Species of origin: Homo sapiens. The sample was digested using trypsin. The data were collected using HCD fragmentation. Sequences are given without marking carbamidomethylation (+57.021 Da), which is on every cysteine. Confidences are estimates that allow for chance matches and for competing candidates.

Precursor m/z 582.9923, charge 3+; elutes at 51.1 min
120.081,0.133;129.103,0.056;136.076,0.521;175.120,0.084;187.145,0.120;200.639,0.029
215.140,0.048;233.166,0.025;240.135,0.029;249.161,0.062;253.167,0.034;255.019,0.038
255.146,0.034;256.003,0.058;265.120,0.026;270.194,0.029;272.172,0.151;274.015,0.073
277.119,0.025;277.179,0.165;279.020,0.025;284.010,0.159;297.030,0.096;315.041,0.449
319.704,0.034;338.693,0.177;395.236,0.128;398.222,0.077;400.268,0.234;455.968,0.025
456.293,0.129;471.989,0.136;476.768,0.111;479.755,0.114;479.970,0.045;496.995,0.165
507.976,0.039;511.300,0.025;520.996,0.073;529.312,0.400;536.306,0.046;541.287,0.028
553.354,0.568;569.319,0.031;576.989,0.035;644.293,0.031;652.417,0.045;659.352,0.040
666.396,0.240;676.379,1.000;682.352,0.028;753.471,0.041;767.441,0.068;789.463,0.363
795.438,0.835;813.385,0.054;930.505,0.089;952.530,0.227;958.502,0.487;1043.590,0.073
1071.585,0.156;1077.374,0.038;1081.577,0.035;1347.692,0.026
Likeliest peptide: LRAPDLEYLFEKPR
Conf.: very strong
Modified residues: none | Monoisotopic mass: 1745.9465 Da | Matched intensity: 67% | Bonds covered: 9 of 13 | Taxon: Homo sapiens
Fragment ions: immonium F at 120.081, immonium Y at 136.076, y1 at 175.120, y3^2 at 200.639, b2-NH3 at 253.167, y2-NH3 at 255.146, b2 at 270.194, y2 at 272.172, FE internal at 277.119, y5^2 at 338.693, y6^2 at 395.236, b7^2 at 398.222, y3 at 400.268, y7^2 at 476.768, b8^2 at 479.755, y4-H2O at 511.300, y4 at 529.312, y8^2 at 541.287, precursor-H2O^3 at 576.989, y5-NH3 at 659.352, b6 at 666.396, y5 at 676.379, a7 at 767.441, y6 at 789.463, b7 at 795.438, a8 at 930.505, y7 at 952.530, b8 at 958.502, a9 at 1043.590, b9 at 1071.585, y8 at 1081.577, b11 at 1347.692